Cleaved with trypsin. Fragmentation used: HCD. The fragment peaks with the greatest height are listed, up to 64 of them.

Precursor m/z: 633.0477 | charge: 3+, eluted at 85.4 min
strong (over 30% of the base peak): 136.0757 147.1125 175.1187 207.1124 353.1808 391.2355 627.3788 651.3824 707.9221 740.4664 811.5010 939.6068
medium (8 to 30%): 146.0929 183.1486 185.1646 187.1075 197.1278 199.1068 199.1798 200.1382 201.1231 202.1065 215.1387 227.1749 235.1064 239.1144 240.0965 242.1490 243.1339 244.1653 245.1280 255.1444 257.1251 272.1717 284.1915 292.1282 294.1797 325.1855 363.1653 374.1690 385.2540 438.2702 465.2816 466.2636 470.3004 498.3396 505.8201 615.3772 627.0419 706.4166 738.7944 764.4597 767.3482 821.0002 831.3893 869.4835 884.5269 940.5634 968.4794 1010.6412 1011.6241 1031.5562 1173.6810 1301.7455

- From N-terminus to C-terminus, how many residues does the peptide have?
  17 residues.

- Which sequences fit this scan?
  1. QQLLIGAYAKALEIIPR [0.99]

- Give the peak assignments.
  136.0757 is imm(Y) | 175.1187 is y1 | 199.1798 is LL-CO internal | 200.1382 is AK internal | 207.1124 is AY-CO internal | 215.1387 is LE-CO internal | 227.1749 is LL internal | 235.1064 is AY internal | 239.1144 is b2-H2O | 240.0965 is b2-NH3 | 242.1490 is QL internal | 243.1339 is LE internal | 255.1444 is y2-NH3 | 257.1251 is b2 | 272.1717 is y2 | 292.1282 is GAY internal | 353.1808 is b3-NH3 | 363.1653 is GAYA internal | 385.2540 is y3 | 465.2816 is b4-H2O | 466.2636 is b4-NH3 | 470.3004 is y8++ | 498.3396 is y4 | 505.8201 is y9++ | 627.0419 is prec-H2O+++ | 627.3788 is y5 | 651.3824 is y12++ | 706.4166 is b7-H2O | 707.9221 is y13++ | 740.4664 is y6 | 764.4597 is y14++ | 811.5010 is y7 | 821.0002 is y15++ | 869.4835 is b8-H2O | 939.6068 is y8 | 1010.6412 is y9 | 1173.6810 is y10 | 1301.7455 is y12